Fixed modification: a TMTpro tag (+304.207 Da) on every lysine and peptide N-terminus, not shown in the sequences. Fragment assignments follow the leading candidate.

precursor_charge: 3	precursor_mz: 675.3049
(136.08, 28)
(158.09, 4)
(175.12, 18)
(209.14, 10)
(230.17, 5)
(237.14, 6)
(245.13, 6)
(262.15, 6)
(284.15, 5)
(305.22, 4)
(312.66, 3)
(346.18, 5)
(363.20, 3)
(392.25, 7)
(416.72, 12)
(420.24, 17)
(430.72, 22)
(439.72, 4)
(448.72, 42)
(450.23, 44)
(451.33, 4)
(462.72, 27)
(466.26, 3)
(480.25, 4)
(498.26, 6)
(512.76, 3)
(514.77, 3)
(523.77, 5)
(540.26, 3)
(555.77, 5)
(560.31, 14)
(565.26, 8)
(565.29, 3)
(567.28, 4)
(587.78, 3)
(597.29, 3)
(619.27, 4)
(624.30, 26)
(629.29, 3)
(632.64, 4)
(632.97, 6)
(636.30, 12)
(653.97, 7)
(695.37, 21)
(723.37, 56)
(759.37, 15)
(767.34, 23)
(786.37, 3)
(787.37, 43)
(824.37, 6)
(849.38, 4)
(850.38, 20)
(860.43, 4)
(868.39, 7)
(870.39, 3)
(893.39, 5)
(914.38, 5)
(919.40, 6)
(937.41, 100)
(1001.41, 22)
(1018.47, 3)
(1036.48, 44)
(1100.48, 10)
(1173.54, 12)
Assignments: 175.12: y1 +R, 262.15: y2 +S, 363.20: y3 +T, 450.23: y4 +S, 565.26: y5 +D, 636.30: y6 +A, 767.34: y7 +M, 914.38: y8 +M[+15.9949], 1001.41: y9 +S, 1100.48: y10 +V, 619.27: y11^2 +H, 420.24: b1 +D, 567.28: b2 +M[+15.9949], 624.30: b3 +G, 787.37: b4 +Y, 462.72: b5^2 +H, 555.77: b7^2 +VS, 629.29: b8^2 +M[+15.9949], 158.09: y1-NH3, 245.13: y2-NH3, 346.18: y3-NH3, 850.38: y8-CH4SO, 937.41: y9-CH4SO, 1036.48: y10-CH4SO, 1173.54: y11-CH4SO, 560.31: b3-CH4SO, 723.37: b4-CH4SO, 860.43: b5-CH4SO, 392.25: a1, 759.37: a4, 653.97: p-CH4SO^3, 136.08: imm. Y, 305.22: tag ion
Putative IDs:
  DM[+15.9949]GYHVSM[+15.9949]MADSTSR: near certain
PTMs: oxidation on M2 and oxidation on M8
Formula: C75[13C]7H131N21[15N]2O30S3
Mass error: +7.8 ppm
Share of listed intensity explained: 74%
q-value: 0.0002
Neutral mass: 2022.893 Da
Stretches of unproven order: none

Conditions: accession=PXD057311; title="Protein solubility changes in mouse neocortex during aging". Origin (species): Mus musculus. Neocortex tissue fractions run on short gels, in-gel trypsin digestion, TMT 18-plex labelling, pooling, basic pH reverse phase fractionation, nano C18 LC-MS/MS (90 min gradient) in data-dependent HCD mode on an Orbitrap. Recorded for this sample: run type: fraction series; material: neocortex; fraction: basic pH fraction 42. enzyme=trypsin. Spectra were recorded on Orbitrap Exploris 480 using HCD fragmentation.